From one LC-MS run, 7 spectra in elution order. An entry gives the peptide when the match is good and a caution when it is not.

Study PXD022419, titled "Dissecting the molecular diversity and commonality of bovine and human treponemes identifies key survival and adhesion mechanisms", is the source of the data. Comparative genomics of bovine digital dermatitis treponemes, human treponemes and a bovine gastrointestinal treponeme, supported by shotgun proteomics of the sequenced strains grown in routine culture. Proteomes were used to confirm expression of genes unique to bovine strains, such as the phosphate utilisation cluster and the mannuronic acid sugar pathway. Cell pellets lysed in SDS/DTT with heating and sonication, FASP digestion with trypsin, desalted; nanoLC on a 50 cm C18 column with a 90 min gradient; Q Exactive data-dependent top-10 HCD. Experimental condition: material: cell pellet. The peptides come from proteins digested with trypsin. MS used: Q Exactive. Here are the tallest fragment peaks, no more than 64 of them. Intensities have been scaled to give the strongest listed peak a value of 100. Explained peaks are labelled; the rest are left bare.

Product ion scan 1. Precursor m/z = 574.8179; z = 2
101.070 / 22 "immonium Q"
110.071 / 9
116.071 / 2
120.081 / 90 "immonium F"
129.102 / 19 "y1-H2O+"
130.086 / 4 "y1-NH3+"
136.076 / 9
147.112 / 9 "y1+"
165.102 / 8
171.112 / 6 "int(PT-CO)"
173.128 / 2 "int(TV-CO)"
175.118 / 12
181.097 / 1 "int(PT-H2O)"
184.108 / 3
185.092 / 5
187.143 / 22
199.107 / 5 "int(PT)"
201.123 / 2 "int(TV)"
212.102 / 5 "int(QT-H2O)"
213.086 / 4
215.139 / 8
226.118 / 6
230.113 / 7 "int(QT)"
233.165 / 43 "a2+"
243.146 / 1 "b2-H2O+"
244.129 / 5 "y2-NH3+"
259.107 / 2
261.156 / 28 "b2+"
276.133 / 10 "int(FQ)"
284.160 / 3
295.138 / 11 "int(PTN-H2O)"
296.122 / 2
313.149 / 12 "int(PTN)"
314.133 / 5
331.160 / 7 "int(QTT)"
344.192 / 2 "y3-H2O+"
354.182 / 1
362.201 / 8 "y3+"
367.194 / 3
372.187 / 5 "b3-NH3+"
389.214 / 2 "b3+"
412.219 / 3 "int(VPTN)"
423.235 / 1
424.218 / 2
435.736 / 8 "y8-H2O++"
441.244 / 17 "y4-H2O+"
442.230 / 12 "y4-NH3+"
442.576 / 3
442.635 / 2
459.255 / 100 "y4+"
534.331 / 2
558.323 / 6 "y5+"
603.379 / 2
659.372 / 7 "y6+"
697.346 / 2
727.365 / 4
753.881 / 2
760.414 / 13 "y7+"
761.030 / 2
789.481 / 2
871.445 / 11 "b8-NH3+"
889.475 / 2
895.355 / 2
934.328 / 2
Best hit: IFQTTVPTNK [99%]
Formula: C52H85N13O16
Cleavages seen: 7 of 9
Observed mass: 1147.621 Da

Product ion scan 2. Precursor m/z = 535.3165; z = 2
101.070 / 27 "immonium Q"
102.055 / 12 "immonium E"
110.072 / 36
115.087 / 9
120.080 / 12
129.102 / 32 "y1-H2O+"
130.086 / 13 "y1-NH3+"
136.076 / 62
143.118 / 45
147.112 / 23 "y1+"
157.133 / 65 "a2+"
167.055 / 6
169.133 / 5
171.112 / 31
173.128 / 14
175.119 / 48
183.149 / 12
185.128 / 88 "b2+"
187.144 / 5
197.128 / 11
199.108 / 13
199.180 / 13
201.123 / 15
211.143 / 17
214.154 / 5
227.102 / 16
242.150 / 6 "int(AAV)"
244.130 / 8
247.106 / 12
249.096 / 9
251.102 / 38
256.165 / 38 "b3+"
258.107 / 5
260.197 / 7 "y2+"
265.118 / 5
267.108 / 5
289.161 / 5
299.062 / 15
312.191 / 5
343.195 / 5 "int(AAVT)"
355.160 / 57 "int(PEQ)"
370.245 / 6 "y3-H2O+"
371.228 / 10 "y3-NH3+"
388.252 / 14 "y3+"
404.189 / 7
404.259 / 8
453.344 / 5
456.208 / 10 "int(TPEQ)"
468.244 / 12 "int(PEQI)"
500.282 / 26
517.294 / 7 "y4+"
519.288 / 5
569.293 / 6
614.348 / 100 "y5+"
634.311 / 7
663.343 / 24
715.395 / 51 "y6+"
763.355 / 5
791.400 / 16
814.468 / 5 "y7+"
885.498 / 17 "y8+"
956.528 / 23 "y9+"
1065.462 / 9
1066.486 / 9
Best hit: IAAVTPEQIK [99%]
Formula: C48H84N12O15
Cleavages seen: 9 of 9
Observed mass: 1068.618 Da
Probable second peptide in the scan: TPLIISGSAEDDTKR (3+), giving y1+ 175.119, b2+ 199.108, b3+ 312.191, y3+ 404.259, y4+ 519.288, y5+ 634.311, y6+ 763.355

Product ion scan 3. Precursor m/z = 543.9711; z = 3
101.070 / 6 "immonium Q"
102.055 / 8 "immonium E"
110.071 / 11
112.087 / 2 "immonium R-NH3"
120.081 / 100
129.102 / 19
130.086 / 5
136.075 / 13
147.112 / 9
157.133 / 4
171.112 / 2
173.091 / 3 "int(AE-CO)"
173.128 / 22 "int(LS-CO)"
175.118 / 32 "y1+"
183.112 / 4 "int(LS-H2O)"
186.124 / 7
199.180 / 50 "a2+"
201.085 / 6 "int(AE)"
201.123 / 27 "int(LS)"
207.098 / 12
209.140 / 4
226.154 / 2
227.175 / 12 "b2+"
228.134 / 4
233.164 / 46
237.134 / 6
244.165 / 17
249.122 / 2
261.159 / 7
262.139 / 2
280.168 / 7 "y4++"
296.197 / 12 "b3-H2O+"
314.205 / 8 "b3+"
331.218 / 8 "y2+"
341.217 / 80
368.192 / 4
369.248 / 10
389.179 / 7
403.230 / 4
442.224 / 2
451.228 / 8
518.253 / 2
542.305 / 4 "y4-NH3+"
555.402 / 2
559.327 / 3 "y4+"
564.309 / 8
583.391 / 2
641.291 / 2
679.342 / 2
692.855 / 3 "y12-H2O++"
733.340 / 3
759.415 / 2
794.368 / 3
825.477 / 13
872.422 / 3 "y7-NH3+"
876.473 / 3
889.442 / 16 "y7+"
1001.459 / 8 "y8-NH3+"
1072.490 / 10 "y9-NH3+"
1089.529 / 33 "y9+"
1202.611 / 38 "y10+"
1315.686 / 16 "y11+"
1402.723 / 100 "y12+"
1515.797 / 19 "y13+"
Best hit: LLSLLAESQDVERR at M+1 [90%]
Formula: C69H121N21O24
Cleavages seen: 9 of 13
Observed mass: 1628.891 Da (M+1 peak)

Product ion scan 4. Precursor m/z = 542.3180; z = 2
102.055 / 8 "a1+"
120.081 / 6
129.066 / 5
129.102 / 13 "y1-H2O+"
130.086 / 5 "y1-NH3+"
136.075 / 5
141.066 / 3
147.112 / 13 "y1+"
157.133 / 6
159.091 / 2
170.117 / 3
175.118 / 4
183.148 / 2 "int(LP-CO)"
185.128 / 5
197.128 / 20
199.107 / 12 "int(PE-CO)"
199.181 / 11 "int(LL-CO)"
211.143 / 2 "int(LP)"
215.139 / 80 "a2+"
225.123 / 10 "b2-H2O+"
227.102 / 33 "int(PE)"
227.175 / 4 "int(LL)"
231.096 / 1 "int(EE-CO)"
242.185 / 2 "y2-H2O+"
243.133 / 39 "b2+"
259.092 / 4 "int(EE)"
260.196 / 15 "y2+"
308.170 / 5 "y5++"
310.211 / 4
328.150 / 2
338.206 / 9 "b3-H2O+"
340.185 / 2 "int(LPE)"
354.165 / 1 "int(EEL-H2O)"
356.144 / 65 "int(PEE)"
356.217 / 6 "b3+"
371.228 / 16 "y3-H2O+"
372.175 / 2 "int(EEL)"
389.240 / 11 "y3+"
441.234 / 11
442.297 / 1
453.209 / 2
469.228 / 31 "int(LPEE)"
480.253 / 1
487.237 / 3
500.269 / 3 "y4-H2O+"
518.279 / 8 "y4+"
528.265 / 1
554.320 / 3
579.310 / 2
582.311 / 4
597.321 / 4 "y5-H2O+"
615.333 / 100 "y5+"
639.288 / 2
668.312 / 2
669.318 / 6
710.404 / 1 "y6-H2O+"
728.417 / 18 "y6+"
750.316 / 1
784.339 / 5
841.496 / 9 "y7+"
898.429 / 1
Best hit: ELLLPEELK [99%]
Formula: C50H86N10O16
Cleavages seen: 7 of 8
Observed mass: 1082.621 Da

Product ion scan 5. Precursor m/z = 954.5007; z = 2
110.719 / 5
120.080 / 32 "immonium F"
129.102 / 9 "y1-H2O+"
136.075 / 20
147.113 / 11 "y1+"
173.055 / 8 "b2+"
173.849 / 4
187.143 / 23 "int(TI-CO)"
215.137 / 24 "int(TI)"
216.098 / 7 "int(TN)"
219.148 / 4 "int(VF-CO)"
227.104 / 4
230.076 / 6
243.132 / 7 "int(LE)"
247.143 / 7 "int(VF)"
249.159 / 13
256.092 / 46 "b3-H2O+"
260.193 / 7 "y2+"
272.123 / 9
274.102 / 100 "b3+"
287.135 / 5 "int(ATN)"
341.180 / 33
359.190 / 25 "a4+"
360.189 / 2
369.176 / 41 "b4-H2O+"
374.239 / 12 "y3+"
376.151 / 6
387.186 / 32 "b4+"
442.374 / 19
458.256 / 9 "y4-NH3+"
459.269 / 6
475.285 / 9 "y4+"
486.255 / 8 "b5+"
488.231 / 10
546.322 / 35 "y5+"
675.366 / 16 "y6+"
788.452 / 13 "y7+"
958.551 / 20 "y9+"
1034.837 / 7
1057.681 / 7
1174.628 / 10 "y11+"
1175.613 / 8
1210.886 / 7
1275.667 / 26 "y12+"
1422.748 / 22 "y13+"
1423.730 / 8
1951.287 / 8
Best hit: GDTIVFTTDGLLEATNLK [99%]
Formula: C84H138N20O30
Cleavages seen: 14 of 17
Observed mass: 1906.987 Da

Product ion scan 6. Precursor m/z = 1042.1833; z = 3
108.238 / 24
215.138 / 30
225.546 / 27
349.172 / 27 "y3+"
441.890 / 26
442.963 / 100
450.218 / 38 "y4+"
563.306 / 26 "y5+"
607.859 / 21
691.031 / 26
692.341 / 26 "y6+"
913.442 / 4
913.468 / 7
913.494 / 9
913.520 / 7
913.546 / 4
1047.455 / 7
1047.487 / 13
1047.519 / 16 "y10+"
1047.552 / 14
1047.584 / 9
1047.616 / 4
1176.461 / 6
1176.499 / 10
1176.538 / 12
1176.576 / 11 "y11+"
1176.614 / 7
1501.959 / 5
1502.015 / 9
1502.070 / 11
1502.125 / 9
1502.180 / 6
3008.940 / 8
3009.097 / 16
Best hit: LSSAEIESLFDGATLSIDVEGQAVELTSDK [60%]; else none of these [40%]
Observed mass: 3123.528 Da

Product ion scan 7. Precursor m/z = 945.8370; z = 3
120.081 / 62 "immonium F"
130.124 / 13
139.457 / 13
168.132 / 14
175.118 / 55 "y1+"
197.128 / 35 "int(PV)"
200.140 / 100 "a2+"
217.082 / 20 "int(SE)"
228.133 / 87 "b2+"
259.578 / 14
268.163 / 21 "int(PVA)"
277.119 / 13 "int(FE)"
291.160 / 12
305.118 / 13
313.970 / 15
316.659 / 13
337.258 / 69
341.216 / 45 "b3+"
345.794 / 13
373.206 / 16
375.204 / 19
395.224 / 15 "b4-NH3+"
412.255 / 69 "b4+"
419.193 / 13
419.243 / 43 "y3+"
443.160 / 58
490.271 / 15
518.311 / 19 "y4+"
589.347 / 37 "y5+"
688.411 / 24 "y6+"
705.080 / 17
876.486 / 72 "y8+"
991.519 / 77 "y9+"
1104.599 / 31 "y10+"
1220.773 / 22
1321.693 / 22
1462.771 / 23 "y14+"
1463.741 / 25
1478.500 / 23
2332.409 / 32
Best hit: NILALTFGAFEPVAASELDTSVAVLMR [90%]
Formula: C128H207N31O39S
Cleavages seen: 12 of 26
Observed mass: 2834.489 Da